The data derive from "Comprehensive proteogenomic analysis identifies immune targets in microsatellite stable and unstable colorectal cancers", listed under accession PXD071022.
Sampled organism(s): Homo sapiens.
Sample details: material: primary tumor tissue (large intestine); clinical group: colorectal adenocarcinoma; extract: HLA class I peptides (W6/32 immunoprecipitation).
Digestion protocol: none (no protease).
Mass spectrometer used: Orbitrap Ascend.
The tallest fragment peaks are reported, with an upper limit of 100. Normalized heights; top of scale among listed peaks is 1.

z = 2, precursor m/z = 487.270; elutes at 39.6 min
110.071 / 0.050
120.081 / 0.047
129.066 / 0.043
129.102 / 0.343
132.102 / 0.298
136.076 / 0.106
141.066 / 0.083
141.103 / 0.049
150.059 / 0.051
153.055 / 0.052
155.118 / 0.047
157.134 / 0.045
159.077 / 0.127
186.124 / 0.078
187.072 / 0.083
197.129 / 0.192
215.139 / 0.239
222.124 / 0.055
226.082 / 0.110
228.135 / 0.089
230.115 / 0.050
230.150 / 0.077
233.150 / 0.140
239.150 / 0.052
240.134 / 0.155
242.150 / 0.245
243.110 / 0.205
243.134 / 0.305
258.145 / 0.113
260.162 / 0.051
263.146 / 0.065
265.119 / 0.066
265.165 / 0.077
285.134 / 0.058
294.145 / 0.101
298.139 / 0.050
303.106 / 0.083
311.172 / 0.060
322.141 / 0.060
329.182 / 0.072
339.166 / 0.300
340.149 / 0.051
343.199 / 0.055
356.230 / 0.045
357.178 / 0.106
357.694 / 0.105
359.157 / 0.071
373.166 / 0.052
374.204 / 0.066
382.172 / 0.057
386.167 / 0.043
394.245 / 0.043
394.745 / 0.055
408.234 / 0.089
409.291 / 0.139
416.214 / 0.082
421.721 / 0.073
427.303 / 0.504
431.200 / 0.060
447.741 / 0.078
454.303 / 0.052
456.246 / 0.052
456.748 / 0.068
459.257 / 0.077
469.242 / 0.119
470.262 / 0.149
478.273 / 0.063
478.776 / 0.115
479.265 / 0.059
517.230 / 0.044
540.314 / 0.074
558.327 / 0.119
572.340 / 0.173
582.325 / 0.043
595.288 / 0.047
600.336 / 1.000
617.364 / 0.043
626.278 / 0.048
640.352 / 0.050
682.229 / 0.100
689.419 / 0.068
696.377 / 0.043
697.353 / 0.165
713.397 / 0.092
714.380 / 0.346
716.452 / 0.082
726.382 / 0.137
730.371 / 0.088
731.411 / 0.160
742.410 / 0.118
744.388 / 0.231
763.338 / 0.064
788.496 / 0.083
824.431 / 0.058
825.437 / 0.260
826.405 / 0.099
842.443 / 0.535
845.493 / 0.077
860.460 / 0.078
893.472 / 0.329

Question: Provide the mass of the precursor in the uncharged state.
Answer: The value is 972.525 Da, the product of (m/z − 1.00728) and 2.

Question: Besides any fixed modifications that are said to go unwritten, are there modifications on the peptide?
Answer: No modification to report.

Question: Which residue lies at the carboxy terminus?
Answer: L/I (leucine or isoleucine).

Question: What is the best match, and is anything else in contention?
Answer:
1. KESAAINQI (confident, 98%)

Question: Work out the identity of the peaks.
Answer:
y1: 132.102
internal SAA: 230.115
a2: 230.150
b2-H2O: 240.134
y2-H2O: 242.150
y2-NH3: 243.134
b2: 258.145
y2: 260.162
internal SAAI: 343.199
y3-NH3: 357.178
b7++: 357.694
internal ESAA: 359.157
y3: 374.204
b4: 416.214
b8++: 421.721
b5-H2O: 469.242
y4-NH3: 470.262
y5: 558.327
a6: 572.340
b6-H2O: 582.325
b6: 600.336
b7-NH3: 697.353
b7: 714.380
b8-H2O: 824.431
b8: 842.443